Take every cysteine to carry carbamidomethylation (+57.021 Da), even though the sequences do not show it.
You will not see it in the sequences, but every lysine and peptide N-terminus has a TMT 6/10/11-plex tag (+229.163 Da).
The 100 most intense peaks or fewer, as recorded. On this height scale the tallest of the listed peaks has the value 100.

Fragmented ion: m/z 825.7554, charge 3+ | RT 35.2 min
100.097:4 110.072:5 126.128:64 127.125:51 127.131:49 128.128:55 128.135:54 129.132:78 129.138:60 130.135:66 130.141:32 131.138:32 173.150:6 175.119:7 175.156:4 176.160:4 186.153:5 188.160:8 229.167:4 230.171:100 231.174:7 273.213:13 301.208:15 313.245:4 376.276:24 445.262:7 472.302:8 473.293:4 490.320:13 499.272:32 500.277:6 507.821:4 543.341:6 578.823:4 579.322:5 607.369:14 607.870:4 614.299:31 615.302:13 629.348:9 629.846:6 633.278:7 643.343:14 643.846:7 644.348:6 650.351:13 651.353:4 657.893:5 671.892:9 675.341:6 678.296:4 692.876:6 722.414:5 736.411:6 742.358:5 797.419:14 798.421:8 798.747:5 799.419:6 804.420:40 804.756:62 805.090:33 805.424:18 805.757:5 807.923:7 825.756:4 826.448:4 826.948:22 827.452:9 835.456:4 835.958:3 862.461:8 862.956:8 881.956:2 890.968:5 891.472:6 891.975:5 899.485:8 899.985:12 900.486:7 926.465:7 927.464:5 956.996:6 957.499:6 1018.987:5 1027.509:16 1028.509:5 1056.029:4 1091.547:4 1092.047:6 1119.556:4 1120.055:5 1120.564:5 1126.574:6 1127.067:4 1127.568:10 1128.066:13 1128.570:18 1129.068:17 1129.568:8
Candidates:
1) AM(ox)N(deam)DQGKEVTEFCNK: 98%
Molecular formula: C96[13C]12H174N23[15N]3O35S2
Calculated monoisotopic mass: 2474.2390 Da
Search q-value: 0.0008
Source protein: Prostaglandin E synthase 2 (Ptges2, Q8BWM0)
Location: 193-207
Organism: Mus musculus
Observed mass: 2474.244 Da
Peaks accounted for:
m/z 376.276: y1
m/z 490.320: y2
m/z 650.351: y3
m/z 797.419: y4
m/z 926.465: y5
m/z 1027.509: y6
m/z 1126.574: y7
m/z 835.456: y10^2
m/z 899.485: y11^2
m/z 956.996: y12^2
m/z 301.208: b1
m/z 678.296: b4
m/z 675.341: b8^2
m/z 473.293: y2-17
m/z 890.968: y11-17^2
m/z 499.272: b3-64
m/z 614.299: b4-64
m/z 742.358: b5-64
m/z 273.213: a1
m/z 804.420: precursor-64^3
m/z 825.756: precursor^3
m/z 230.171: tag ion
m/z 126.128: tag reporter
m/z 127.125: tag reporter
m/z 127.131: tag reporter
m/z 128.128: tag reporter
m/z 128.135: tag reporter
m/z 129.132: tag reporter
m/z 129.138: tag reporter
m/z 130.135: tag reporter
m/z 130.141: tag reporter
m/z 131.138: tag reporter
m/z 231.174: tag ion isotope
m/z 500.277: b3-64 isotope
m/z 615.302: b4-64 isotope
m/z 651.353: y3 isotope
m/z 798.421: y4 isotope
m/z 799.419: y4 2nd isotope
m/z 804.756: precursor-64^3 isotope
m/z 805.090: precursor-64^3 2nd isotope
m/z 805.424: precursor-64^3 3rd isotope
m/z 835.958: y10^2 isotope
m/z 891.472: y11-17^2 isotope
m/z 891.975: y11-17^2 2nd isotope
m/z 899.985: y11^2 isotope
m/z 900.486: y11^2 2nd isotope
m/z 927.464: y5 isotope
m/z 957.499: y12^2 isotope
m/z 1028.509: y6 isotope

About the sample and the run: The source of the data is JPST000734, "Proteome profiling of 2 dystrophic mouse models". Material from Mus musculus was analysed. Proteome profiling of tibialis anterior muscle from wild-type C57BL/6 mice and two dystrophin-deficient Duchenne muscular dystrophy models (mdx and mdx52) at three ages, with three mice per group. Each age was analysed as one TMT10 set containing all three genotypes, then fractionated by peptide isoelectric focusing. Enzyme: trypsin. Spectra were acquired by HCD fragmentation; the instrument was Q Exactive.